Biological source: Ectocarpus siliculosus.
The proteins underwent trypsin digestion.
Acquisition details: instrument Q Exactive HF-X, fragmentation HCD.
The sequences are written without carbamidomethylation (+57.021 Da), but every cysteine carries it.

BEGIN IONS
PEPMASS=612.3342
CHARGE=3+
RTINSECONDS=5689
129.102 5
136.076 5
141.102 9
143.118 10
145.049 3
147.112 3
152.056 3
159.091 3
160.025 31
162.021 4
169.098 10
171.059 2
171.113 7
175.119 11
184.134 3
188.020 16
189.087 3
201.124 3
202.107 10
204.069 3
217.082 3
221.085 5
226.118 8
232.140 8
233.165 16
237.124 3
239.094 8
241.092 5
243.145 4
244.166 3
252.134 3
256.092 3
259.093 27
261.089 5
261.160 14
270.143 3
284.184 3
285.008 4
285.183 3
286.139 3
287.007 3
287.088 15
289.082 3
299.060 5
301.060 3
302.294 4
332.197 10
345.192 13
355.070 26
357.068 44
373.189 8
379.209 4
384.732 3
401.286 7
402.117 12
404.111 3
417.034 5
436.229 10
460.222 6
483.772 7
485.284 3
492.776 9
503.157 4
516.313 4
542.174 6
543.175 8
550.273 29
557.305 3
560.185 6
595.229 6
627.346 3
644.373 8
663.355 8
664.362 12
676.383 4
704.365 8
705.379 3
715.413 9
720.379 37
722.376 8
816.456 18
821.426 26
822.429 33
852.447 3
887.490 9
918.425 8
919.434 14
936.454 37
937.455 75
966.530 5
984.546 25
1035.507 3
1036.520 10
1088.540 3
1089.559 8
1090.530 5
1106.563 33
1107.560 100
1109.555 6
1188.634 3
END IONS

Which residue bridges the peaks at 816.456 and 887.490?
The gap is 71.034, which matches alanine (A), residue mass 71.037.

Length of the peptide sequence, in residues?
17 residues long.

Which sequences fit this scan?
FLAFPAGFPATAQDLIR (prob. 99%)

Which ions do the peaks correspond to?
175.119 (y1); 233.165 (a2); 243.145 (b2-H2O); 261.160 (b2); 332.197 (b3); 401.286 (y3); 483.772 (y9-H2O++); 492.776 (y9++); 516.313 (y4); 557.305 (y10-H2O++); 627.346 (y5-NH3); 644.373 (y5); 715.413 (y6); 816.456 (y7); 887.490 (y8); 966.530 (y9-H2O); 984.546 (y9); 1188.634 (y11)

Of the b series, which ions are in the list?
b2 and b3.